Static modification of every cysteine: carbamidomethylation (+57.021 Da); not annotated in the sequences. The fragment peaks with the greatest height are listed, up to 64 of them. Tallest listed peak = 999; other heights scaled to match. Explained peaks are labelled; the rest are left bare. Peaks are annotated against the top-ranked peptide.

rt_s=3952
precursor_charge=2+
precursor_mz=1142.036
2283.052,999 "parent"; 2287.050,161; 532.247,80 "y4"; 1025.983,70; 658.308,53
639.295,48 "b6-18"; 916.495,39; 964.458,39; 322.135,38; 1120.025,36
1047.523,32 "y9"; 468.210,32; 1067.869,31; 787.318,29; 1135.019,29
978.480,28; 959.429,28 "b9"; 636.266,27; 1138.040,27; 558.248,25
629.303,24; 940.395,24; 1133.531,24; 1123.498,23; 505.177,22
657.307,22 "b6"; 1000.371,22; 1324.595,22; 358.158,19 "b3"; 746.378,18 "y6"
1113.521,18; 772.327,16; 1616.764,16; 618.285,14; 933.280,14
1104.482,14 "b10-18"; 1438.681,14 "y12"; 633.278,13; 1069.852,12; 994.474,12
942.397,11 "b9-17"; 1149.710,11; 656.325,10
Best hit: EQ[Deamidated]VEGISTNYNMGLITNNER, fair
Observed mass: 2282.057 Da

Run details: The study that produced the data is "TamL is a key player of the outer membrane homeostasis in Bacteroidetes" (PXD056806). The sample analysed here came from Flavobacterium johnsoniae. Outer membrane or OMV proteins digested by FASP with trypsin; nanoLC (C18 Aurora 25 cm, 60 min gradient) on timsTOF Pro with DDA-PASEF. Experimental condition: medium: CYE medium. The peptides come from proteins digested with trypsin. Spectra from timsTOF Pro.